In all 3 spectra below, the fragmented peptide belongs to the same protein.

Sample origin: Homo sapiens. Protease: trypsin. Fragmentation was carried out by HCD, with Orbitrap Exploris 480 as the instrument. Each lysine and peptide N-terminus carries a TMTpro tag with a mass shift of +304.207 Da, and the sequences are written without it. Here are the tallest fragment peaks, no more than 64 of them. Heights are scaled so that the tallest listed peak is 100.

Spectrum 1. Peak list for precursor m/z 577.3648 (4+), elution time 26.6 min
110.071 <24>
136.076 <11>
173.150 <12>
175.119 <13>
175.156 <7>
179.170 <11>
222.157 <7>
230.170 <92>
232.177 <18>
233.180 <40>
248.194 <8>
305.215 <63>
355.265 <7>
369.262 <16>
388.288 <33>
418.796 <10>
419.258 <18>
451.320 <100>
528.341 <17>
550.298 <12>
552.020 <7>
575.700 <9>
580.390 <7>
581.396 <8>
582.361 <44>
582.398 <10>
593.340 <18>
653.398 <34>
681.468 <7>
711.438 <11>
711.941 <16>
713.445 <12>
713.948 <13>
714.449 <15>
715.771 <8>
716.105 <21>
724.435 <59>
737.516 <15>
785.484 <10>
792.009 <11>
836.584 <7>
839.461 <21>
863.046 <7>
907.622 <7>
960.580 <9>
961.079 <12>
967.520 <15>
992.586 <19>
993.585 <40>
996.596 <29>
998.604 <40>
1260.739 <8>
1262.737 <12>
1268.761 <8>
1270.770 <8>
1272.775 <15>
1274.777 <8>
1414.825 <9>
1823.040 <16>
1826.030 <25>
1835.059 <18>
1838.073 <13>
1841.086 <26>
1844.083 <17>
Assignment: KVAKQDAAMK
Certainty: 0.99
Marked peaks:
| m/z | ion |
|---|---|
| 305.215 | whole tag |
| 369.262 | b1^2 |
| 418.796 | b2^2 |
| 451.320 | y1 |
| 528.341 | b6^3 |
| 552.020 | b7^3 |
| 575.700 | b8^3 |
| 582.361 | y2 |
| 653.398 | y3 |
| 724.435 | y4 |
| 737.516 | b1 |
| 792.009 | b6^2 |
| 836.584 | b2 |
| 839.461 | y5 |
| 863.046 | b8^2 |
| 907.622 | b3 |
| 967.520 | y6 |

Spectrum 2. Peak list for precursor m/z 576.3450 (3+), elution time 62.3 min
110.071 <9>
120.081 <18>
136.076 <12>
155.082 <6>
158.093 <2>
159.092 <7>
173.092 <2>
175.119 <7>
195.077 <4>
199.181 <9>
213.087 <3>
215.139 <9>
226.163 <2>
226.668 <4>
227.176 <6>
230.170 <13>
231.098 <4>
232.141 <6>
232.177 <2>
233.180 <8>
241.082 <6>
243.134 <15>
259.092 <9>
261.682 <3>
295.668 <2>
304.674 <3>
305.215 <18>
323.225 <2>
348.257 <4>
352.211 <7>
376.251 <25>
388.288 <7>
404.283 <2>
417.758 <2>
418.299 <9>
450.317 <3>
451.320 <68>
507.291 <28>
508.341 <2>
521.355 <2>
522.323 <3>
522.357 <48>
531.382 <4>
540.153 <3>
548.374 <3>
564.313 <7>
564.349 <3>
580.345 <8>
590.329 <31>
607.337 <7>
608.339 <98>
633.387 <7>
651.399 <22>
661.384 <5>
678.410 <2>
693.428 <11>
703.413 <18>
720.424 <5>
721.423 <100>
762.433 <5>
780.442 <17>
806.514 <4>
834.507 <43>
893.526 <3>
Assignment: AMTILLEEAK
Certainty: 0.99
Marked peaks:
| m/z | ion |
|---|---|
| 199.181 | int(IL-CO) |
| 215.139 | int(TI) |
| 226.163 | y1^2 |
| 227.176 | int(IL) |
| 231.098 | int(EE-CO) |
| 241.082 | int(EE-H2O) |
| 243.134 | int(LE) |
| 259.092 | int(EE) |
| 261.682 | y2^2 |
| 305.215 | whole tag |
| 348.257 | a1 |
| 376.251 | b1 |
| 451.320 | y1 |
| 507.291 | b2 |
| 522.357 | y2 |
| 580.345 | a3 |
| 590.329 | b3-H2O |
| 608.339 | b3 |
| 633.387 | y3-H2O |
| 651.399 | y3 |
| 693.428 | a4 |
| 703.413 | b4-H2O |
| 721.423 | b4 |
| 762.433 | y4-H2O |
| 780.442 | y4 |
| 806.514 | a5 |
| 834.507 | b5 |
| 893.526 | y5 |

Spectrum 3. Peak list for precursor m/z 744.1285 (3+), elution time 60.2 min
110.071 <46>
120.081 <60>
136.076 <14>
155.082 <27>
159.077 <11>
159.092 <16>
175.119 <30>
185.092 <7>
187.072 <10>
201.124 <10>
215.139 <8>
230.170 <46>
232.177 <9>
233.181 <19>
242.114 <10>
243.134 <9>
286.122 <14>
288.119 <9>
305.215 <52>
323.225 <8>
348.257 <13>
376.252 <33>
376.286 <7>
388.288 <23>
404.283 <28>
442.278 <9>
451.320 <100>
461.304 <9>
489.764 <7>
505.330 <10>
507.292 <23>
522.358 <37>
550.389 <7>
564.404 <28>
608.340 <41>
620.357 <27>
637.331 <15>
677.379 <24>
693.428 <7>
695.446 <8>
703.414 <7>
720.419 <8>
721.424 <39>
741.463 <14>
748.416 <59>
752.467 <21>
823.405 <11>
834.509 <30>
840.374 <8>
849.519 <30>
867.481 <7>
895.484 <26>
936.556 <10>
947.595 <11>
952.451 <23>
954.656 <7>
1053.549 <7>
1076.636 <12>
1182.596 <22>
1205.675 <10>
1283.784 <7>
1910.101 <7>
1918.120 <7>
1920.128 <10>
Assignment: AMTILLEEAKAK
Certainty: 0.99
Marked peaks:
| m/z | ion |
|---|---|
| 305.215 | whole tag |
| 348.257 | a1 |
| 376.252 | b1 |
| 451.320 | y1 |
| 505.330 | y2-NH3 |
| 507.292 | b2 |
| 522.358 | y2 |
| 608.340 | b3 |
| 693.428 | a4 |
| 703.414 | b4-H2O |
| 721.424 | b4 |
| 834.509 | b5 |
| 947.595 | b6 |
| 954.656 | y3 |
| 1076.636 | b7 |
| 1205.675 | b8 |
| 1283.784 | y6 |

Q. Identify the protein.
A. Double-stranded RNA-specific adenosine deaminase (ADAR, P55265).

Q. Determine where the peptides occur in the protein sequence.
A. KVAKQDAAMK (555-564), AMTILLEEAK (565-574), AMTILLEEAKAK (565-576).

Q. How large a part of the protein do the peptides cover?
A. 2%, that is 22 of 1226 residues.